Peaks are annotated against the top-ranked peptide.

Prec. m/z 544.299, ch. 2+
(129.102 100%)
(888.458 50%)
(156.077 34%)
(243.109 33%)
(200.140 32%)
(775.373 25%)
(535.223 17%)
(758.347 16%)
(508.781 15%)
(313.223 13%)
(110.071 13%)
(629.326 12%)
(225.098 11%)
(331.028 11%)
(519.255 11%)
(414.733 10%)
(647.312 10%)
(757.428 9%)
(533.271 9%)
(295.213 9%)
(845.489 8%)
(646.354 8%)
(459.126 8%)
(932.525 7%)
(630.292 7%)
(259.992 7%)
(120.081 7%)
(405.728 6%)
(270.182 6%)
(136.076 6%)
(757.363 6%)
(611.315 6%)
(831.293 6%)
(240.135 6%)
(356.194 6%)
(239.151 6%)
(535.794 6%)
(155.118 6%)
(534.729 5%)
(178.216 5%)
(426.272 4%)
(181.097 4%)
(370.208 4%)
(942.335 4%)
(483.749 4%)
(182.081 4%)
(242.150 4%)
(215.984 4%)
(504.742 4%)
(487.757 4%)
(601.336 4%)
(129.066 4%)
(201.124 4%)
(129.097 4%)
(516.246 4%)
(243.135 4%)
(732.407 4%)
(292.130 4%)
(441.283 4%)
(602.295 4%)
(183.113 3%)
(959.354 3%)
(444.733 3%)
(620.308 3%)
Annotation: 888.46 (y7), 156.08 (y1), 243.11 (y2), 200.14 (b2), 775.37 (y6), 758.35 (y6-NH3), 508.78 (y8^2+), 313.22 (b3), 110.07 (imm(H)), 225.10 (y2-H2O), 519.26 (y4), 414.73 (b7-NH3^2+), 647.31 (y5), 533.27 (int IQQY), 295.21 (b3-H2O), 845.49 (b7), 932.53 (b8), 630.29 (y5-NH3), 136.08 (imm(Y)), 757.36 (y6-H2O), 356.19 (y3), 370.21 (int IQQ), 242.15 (int IQ), 201.12 (int IS), 732.41 (b6), 292.13 (int QY), 441.28 (b4), 183.11 (b2-NH3), 444.73 (y7^2+)
Peptide call: AKIQQYISH 0.99
Formula: C49H78N14O14; Calculated monoisotopic mass: 1086.5822 Da; Matched intensity: 55%; Bond coverage: 8 of 8; Measured neutral mass: 1086.583 Da; Residues whose order the peaks leave open: none

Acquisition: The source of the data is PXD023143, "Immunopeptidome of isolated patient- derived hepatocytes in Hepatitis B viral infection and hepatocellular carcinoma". The sample analysed here came from Homo sapiens. Recorded for this sample: extract: HLA-I bound peptides (immunoprecipitation). No digest: the peptides were measured without adding a protease. Instrument: Orbitrap Fusion Lumos; fragmentation: HCD.